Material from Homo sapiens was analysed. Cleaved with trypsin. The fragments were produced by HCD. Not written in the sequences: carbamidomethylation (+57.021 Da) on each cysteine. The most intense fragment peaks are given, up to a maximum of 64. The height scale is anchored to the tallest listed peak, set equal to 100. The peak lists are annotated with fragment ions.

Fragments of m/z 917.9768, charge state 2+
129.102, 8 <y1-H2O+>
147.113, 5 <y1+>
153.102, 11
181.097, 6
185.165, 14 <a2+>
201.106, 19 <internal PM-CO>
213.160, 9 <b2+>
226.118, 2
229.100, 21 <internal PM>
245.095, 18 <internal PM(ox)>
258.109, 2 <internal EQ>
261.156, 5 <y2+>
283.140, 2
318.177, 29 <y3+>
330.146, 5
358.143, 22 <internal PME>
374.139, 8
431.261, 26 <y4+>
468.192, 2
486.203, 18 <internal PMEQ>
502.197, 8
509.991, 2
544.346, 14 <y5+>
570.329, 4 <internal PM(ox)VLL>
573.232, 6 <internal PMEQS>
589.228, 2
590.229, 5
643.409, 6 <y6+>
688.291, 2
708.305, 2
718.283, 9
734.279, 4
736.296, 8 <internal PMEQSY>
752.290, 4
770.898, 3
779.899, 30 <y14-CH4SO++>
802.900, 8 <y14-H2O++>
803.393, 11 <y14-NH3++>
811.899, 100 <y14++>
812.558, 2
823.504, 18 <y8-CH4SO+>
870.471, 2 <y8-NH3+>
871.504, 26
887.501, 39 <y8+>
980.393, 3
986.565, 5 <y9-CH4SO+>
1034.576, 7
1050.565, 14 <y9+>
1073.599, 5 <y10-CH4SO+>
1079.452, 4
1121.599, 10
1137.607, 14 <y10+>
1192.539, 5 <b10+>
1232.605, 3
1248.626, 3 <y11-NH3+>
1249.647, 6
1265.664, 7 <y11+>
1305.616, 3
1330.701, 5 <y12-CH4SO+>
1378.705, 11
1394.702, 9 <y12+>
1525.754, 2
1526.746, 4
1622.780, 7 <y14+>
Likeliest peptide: IVPMEQSYPM(ox)VLLGNK
ID confidence: secure
Elemental formula: C82H135N19O24S2; Calculated mass: 1833.9369 Da; Error: +1.2 ppm; Explained intensity: 77%; Bond coverage: 12 of 15; Protein match: Ras-related protein Rab-7b (RAB7B, Q96AH8); Residues: 110-125; Organism: Homo sapiens; Measured neutral mass: 1833.939 Da; Residues whose order the peaks leave open: I1-V2, P3-M4, P9-M10